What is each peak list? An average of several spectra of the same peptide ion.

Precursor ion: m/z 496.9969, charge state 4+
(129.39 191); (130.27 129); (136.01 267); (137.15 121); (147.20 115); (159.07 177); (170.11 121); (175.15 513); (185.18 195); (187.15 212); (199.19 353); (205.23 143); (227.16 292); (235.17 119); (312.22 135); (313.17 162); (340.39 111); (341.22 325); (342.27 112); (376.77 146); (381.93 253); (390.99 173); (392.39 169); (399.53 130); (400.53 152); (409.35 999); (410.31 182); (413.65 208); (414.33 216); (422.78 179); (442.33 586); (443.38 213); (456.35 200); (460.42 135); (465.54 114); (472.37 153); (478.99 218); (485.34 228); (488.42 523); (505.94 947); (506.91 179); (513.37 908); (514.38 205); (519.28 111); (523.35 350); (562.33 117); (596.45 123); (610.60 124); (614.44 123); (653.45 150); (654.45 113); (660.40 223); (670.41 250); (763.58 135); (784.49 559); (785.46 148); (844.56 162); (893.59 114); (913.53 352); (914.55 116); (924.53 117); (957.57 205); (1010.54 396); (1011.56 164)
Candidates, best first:
#1 RVGEAM[Oxidation]TTLPENFNPHR - 0.99
PTMs: oxidation on M6
Formula: C84H133N27O27S
Share of listed intensity explained: 58%
Annotation: 175.15 is y1, 312.22 is y2, 409.35 is y3, 205.23 is y3++, 523.35 is y4, 670.41 is y5, 784.49 is y6, 913.53 is y7, 1010.54 is y8, 505.94 is y8++, 562.33 is y9++, 442.33 is b4, 513.37 is b5, 660.40 is b6, 488.42 is b9++, 422.78 is b8-H2O++, 957.57 is b9-H2O, 414.33 is a4, 485.34 is a5, 410.31 is y3 M+1, 443.38 is b4 M+1, 514.38 is b5 M+1, 785.46 is y6 M+1, 914.55 is y7 M+1, 1011.56 is y8 M+1

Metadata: Sample from Zea mays. Ions fragmented via HCD. Fragment masses are of low resolution, good to about 0.5 m/z.